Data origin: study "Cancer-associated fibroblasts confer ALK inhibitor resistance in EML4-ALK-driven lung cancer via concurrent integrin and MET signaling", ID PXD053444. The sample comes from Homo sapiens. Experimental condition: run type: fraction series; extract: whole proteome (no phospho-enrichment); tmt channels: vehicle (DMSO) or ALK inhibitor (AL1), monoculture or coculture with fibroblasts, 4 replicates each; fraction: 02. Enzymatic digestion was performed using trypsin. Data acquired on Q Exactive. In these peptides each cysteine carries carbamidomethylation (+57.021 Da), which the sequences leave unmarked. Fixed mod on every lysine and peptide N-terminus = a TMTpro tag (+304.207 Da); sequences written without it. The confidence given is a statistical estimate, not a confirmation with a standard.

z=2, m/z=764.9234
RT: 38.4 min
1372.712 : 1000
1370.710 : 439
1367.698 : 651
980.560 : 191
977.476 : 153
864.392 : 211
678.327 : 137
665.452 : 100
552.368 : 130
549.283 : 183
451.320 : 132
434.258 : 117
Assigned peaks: y_1 (451.320) | y_2 (552.368) | y_3 (665.452) | y_6 (980.560) | b_1 (434.258) | b_2 (549.283) | b_3 (678.327) | b_5 (864.392) | b_6 (977.476)
Sequence: EDEGEITK
Posterior probability: 99%
Competing matches: none close
Mods: only the fixed ones | Monoisotopic mass: 1527.8277 Da | Mass error: +2.9 ppm | Share of listed intensity explained: 39% | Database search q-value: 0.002 | Neutral mass: 1527.832 Da